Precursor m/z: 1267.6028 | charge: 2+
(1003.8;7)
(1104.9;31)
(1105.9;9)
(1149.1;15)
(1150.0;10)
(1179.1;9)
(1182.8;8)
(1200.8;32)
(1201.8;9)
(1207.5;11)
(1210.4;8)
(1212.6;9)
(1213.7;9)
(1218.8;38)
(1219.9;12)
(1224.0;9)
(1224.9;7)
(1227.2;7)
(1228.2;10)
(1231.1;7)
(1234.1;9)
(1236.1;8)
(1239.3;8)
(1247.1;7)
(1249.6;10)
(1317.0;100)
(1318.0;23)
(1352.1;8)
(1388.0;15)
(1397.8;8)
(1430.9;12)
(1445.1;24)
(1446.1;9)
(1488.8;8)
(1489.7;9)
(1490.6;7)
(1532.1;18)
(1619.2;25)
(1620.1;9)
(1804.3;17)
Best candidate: GYM(ox)ISYGQSSGAPDPFTMSILAPK (confidence 0.90)
Explained intensity: 63%
Matched peaks:
1104.9 y10
1219.9 y11
1317.0 y12
1388.0 y13
1445.1 y14
1532.1 y15
1619.2 y16
1239.3 y23++
1003.8 b9
1218.8 b12
1430.9 b14
1200.8 b12-H2O
1105.9 y10 iso1
1318.0 y12 iso1
1446.1 y14 iso1
1620.1 y16 iso1

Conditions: Taxonomy: Selaginella moellendorffii. Recorded for this sample: run type: fraction series; material: green tissue; extract: native protein extract, size exclusion chromatography; fraction: SEC fraction 26. The sample was digested using trypsin. The measurements were made on Orbitrap Fusion Lumos. Low-resolution MS/MS; allow 0.5 m/z on fragment masses.